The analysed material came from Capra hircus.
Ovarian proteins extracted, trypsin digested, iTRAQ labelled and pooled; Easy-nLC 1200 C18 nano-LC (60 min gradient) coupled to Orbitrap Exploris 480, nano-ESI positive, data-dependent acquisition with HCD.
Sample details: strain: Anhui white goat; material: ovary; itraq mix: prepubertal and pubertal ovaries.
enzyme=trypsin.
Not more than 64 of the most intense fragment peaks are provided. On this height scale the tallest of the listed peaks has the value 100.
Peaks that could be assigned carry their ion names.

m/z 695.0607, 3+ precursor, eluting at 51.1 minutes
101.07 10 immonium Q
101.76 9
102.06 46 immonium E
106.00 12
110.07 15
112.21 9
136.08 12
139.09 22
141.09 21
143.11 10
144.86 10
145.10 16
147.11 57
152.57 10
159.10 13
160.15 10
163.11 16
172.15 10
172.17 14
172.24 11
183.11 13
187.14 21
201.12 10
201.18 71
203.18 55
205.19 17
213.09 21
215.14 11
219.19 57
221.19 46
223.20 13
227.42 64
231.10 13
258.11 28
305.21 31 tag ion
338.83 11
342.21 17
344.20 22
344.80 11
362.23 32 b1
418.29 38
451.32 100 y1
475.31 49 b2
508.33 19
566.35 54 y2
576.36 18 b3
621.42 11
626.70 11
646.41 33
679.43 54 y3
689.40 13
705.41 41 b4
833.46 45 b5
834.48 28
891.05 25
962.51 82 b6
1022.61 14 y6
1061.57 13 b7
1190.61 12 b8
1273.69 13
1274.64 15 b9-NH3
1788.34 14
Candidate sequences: {"[+304.2054]-GLTEQEVETILDK[+304.2054]": "firm"}
Modified residues: an iTRAQ 8-plex tag on the N-terminus and an iTRAQ 8-plex tag on K13; Molecular formula: C77[13C]14H155N21[15N]2O31; Theoretical neutral mass: 2082.1670 Da; Explained intensity: 39%; Residues the ladder does not order: T9-I10